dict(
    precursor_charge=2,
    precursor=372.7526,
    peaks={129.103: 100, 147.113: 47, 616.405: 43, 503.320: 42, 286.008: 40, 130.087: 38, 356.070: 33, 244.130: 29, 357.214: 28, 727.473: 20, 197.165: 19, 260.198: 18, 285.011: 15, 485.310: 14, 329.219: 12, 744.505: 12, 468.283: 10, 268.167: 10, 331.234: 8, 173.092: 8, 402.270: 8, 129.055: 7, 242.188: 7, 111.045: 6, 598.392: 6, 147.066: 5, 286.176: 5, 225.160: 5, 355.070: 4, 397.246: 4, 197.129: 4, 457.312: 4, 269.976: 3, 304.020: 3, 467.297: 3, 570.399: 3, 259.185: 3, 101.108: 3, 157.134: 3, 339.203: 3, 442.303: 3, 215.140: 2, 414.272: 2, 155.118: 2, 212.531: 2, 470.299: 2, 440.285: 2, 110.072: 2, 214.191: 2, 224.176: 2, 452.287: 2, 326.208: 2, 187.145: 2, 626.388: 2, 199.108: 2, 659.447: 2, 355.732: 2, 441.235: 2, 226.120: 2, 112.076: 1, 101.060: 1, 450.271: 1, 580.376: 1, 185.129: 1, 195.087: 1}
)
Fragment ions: {"101.11": "a1", "129.10": "y1-H2O", "130.09": "y1-NH3", "147.11": "y1", "214.19": "a2", "224.18": "b2-H2O", "225.16": "b2-NH3", "226.12": "int(TAA-H2O)", "242.19": "b2", "244.13": "int(TAA)", "260.20": "y2", "268.17": "int(LTA-H2O)", "286.18": "int(LTA)", "326.21": "b3-NH3", "331.23": "y3", "357.21": "int(LTAA)", "397.25": "b4-NH3", "402.27": "y4", "414.27": "b4", "457.31": "a5", "467.30": "b5-H2O", "468.28": "b5-NH3", "485.31": "b5", "503.32": "y5", "570.40": "a6", "598.39": "b6", "616.41": "y6", "744.51": "precursor"}
Leading candidate: KLTAAIK - 0.99
PTMs: none
Chemical formula: C34H65N9O9
Backbone bonds with an ion: 6 of 6
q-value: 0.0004
Protein's organism: Bacillus subtilis
Observed mass: 743.491 Da
Stretches of unproven order: none

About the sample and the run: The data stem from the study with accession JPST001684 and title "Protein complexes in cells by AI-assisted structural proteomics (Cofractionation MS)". Sample organism: Bacillus subtilis subsp. subtilis str. 168. Sample conditions: strain: 168. Digestion was done with trypsin. Instrument = Q Exactive.